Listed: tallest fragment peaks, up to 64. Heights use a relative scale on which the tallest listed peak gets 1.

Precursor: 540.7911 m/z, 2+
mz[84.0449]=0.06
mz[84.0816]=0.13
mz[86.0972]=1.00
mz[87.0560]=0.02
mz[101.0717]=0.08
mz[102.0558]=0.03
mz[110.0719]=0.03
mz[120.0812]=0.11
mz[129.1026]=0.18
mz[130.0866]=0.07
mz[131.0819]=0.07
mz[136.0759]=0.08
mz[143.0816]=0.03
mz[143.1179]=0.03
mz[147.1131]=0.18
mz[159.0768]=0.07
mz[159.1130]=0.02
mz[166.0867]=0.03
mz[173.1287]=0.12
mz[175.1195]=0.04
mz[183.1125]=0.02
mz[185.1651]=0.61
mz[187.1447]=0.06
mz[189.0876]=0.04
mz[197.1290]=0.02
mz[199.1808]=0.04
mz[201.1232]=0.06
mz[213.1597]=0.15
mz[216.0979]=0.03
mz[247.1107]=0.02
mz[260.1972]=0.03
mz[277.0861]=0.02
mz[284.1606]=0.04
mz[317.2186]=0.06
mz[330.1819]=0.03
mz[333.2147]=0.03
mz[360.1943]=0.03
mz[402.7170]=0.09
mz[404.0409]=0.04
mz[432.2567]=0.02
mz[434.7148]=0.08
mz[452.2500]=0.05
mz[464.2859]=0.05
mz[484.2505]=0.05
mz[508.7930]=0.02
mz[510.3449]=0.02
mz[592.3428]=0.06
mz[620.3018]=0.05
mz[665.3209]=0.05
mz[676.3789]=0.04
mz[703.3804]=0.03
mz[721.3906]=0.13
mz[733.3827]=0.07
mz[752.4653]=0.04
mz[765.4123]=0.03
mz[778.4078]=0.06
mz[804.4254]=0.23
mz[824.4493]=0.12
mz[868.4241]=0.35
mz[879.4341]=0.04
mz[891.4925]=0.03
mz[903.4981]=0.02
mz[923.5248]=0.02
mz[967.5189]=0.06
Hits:
1) LVM(ox)EQFGIK: 0.99
Modified residues: oxidation on M3 | Molecular formula: C49H81N11O14S | Calculated mass: 1079.5685 Da | Precursor mass error: -0.8 ppm | Matched intensity: 71% | Cleavages seen: 8 of 8 | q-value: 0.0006 | From protein: ATP-dependent RNA helicase DBP9 (DBP9, Q06218) | Organism: Saccharomyces cerevisiae | Measured neutral mass: 1079.568 Da
Peak identities: 147.1131 y1, 260.1972 y2, 317.2186 y3, 464.2859 y4, 592.3428 y5, 721.3906 y6, 868.4241 y7, 434.7148 y7²⁺, 484.2505 y8²⁺, 213.1597 b2, 360.1943 b3, 129.1026 y1-H2O, 130.0866 y1-NH3, 703.3804 y6-H2O, 804.4254 y7-CH4SO, 402.7170 y7-CH4SO²⁺, 903.4981 y8-CH4SO, 452.2500 y8-CH4SO²⁺, 185.1651 a2, 508.7930 parent-CH4SO²⁺, 247.1107 int. VM(ox), 277.0861 int. M(ox)E, 84.0449 imm(E-H2O), 84.0816 imm(K-NH3), 86.0972 imm(L/I), 101.0717 imm(Q), 102.0558 imm(E), 120.0812 imm(F)

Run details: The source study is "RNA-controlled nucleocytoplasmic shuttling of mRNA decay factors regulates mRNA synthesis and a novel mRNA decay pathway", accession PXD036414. The sample under study is from Saccharomyces cerevisiae. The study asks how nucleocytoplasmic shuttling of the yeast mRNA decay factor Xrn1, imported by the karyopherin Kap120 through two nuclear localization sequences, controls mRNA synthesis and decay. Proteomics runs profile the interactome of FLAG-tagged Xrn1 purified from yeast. Conditions of this sample: treatment: anti-FLAG pull-down (bait Xrn1-FLAG); extract: SDS-PAGE in-gel tryptic digest. Digestion enzyme: trypsin. Acquired on Q Exactive with HCD.